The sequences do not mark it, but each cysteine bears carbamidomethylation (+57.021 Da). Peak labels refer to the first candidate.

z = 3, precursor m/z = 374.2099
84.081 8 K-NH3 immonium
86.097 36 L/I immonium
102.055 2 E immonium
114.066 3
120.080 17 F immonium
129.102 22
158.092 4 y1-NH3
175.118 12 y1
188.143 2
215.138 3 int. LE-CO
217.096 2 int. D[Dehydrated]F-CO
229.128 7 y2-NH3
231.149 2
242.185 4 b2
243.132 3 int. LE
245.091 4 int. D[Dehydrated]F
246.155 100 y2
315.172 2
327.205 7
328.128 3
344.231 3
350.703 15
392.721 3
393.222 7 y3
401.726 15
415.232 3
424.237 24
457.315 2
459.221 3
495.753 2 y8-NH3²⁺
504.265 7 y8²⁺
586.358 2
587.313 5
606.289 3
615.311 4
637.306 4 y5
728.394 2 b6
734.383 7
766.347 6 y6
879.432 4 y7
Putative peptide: LKLED[Dehydrated]FFAR
Certainty: strong, 85%
Modifications: dehydration on D5
Elemental formula: C54H81N13O13
Theoretical neutral mass: 1119.6077 Da
Backbone bonds with an ion: 7 of 8
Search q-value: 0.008
Species: Homo sapiens
Observed mass: 1119.608 Da

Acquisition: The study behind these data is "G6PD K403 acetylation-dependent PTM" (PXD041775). Sample: Homo sapiens. The study asks which posttranslational modifications of G6PD depend on acetylation of lysine 403. Site-specifically acetylated, Flag-tagged G6PD (acetyl-K403, or a control variant) was expressed in HEK293T cells by genetic code expansion, co-expressed with active Fyn kinase or catalytically inactive Fyn. It was then immunoprecipitated and analysed by LC-MS/MS for modification sites. Conditions of this sample: strain: HEK293T; material: immunoprecipitated Flag-tagged G6PD (gel band); extract: anti-Flag immunoprecipitation, in-gel tryptic digest. Digestion: trypsin. Mass spectrometer: Q Exactive. Fragmentation method: HCD.